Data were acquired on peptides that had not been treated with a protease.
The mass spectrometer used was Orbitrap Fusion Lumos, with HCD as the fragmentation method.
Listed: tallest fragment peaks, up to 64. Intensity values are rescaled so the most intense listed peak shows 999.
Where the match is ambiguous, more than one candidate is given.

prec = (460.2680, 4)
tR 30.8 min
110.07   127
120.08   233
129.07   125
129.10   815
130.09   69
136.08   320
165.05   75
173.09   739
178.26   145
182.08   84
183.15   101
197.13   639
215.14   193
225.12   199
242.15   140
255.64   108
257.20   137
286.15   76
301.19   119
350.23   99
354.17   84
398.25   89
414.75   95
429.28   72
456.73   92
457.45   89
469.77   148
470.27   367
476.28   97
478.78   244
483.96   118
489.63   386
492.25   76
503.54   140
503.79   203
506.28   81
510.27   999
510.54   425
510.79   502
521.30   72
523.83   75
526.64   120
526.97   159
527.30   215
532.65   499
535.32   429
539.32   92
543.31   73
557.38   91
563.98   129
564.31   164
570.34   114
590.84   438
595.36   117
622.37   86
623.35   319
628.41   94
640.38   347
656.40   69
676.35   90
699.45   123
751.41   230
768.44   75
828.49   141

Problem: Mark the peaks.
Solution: 173.09 y2, 301.19 y3, 429.28 y4, 557.38 y5, 628.41 y6, 699.45 y7, 350.23 y7++, 828.49 y8, 414.75 y8++, 478.78 y9++, 535.32 y10++, 489.63 y13+++, 532.65 y14+++, 570.34 y15+++, 469.77 y9-H2O++, 470.27 y9-NH3++, 590.84 y11-NH3++, 225.12 b2-H2O, 354.17 b3-H2O, 510.27 b4-H2O, 255.64 b4-H2O++, 623.35 b5-H2O, 751.41 b6-H2O, 215.14 a2, 242.15 int IQ, 257.20 int KK, 286.15 int ER, 398.25 int RIQ

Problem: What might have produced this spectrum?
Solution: {"ELERIQIQEAAKKKPG": "99%"}